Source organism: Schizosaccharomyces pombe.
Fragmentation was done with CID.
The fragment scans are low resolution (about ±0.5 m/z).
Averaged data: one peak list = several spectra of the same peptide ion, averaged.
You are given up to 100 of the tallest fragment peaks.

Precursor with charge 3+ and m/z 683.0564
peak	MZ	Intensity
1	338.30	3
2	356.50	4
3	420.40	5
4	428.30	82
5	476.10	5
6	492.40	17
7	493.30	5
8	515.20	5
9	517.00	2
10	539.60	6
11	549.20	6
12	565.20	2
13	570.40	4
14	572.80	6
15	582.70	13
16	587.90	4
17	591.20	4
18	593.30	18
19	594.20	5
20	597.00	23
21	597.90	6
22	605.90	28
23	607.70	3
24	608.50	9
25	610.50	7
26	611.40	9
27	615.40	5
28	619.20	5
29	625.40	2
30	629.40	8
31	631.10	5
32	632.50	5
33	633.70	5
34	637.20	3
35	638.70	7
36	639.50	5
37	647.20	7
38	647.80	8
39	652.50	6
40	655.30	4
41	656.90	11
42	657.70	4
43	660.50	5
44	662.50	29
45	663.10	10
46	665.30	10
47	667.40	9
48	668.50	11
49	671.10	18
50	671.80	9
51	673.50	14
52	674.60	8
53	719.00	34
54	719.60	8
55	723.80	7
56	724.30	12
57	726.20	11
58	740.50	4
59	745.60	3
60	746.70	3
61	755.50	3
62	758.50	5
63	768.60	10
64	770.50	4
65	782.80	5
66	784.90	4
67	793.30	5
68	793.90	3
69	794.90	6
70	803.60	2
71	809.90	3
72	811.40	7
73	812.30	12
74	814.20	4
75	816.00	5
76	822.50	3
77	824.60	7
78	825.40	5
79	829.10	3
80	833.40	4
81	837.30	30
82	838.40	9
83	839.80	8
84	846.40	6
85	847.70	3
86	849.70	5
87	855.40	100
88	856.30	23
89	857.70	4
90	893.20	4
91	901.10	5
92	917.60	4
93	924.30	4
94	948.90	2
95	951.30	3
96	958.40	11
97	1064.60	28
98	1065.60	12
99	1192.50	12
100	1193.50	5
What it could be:
1) Q[Gln->pyro-Glu]IISSVLLNLKPSDRPGLN [99%]
Monoisotopic mass: 2046.1473 Da
Matched intensity: 51%
Backbone bonds with an ion: 11 of 18
Protein match: DNA-directed RNA polymerase I subunit rpa1 (rpa1, P15398)
Species: Schizosaccharomyces pombe
Matched peaks: y8 or y16(2+) 855.40, y8(2+) 428.30, y13(2+) 719.00, b8 837.30, y12(2+) 662.50, b10 1064.60, y11(2+) 605.90, b6-H2O 593.30, y6 671.10, y9(2+) 492.40, y15(2+) 812.30, b10 iso1 1065.60, b11 1192.50, b7 724.30, b18(2+) 958.40, y14(2+) 768.60, b6 611.40, y17(3+) 608.50, b8 iso1 838.40, b11 iso1 1193.50, b9 951.30